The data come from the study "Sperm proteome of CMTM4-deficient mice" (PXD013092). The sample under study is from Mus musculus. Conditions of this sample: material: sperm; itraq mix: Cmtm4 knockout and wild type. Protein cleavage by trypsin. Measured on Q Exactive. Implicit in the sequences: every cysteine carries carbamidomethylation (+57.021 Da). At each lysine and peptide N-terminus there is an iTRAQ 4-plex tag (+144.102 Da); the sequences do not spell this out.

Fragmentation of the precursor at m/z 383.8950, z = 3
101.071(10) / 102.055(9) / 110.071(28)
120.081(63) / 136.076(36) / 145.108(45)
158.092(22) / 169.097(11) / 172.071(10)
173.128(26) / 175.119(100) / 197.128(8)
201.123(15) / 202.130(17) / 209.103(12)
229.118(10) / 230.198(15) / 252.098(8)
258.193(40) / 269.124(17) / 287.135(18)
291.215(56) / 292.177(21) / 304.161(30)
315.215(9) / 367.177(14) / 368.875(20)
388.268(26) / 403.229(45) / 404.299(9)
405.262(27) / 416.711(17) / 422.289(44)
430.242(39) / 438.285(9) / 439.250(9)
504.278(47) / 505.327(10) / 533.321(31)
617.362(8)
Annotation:
175.119,y1 +R
304.161,y2 +E
403.229,y3 +V
504.278,y4 +T
617.362,y5 +L
258.193,b1 +L
405.262,b2 +F
533.321,b3 +Q
158.092,y1-NH3
287.135,y2-NH3
230.198,a1
505.327,a3
173.128,internal-TV-CO
201.123,internal-TV
229.118,internal-VE
101.071,immonium Q
102.055,immonium E
120.081,immonium F
145.108,intact tag
Putative peptide: LFQLTVER [0.99]
Chemical formula: C50[13C]3H88N13[15N]O14 | Explained intensity: 57% | Protein match: Vesicular integral-membrane protein VIP36 (Lman2, Q9DBH5) | Location: 275-282 | Organism: Mus musculus | Residues whose order the peaks leave open: none